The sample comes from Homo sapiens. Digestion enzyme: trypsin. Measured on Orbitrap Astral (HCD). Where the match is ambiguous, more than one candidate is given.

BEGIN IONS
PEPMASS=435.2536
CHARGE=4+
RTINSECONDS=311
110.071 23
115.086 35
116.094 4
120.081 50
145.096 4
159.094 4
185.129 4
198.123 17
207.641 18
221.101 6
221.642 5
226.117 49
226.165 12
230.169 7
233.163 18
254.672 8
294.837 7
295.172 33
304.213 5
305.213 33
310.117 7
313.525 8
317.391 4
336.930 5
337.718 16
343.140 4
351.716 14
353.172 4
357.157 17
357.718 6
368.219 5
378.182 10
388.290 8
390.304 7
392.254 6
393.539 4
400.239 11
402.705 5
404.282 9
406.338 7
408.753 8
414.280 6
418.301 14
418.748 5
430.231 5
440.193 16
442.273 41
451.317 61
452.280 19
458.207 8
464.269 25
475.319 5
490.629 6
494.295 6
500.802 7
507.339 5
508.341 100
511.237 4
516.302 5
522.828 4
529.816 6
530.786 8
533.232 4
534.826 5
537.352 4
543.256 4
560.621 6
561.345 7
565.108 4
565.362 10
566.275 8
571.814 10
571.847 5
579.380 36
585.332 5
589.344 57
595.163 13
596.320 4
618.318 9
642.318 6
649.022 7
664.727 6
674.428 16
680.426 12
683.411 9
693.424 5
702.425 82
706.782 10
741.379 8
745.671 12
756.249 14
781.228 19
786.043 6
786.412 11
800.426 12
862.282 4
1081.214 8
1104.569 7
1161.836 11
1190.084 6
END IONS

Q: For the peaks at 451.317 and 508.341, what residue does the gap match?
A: Observed difference: 57.024. Matching residue: glycine (G). Residue mass: 57.021.

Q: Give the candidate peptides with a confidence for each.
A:
1) [+304.2071]-HFIPQMTAGK[+304.2071] (almost certain, 99%)

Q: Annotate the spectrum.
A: 110.071 is Imm-H, 120.081 is Imm-F, 198.123 is internal-PQ-CO, 221.642 is b1^2, 226.117 is internal-PQ, 226.165 is y1^2, 254.672 is y2^2, 295.172 is b2^2, 305.213 is cleaved tag, 351.716 is b3^2, 357.157 is internal-PQM, 400.239 is b4^2, 414.280 is a1, 442.273 is b1, 451.317 is y1, 458.207 is internal-PQMT, 464.269 is b5^2, 508.341 is y2, 561.345 is a2, 571.814 is b7-NH3^2, 579.380 is y3, 589.344 is b2, 674.428 is a3, 680.426 is y4, 702.425 is b3

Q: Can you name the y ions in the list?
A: y1, y2, y3 and y4.

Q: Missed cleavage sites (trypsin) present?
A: The peptide contains none.

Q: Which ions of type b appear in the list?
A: b1, b2, b3, b4 and b5.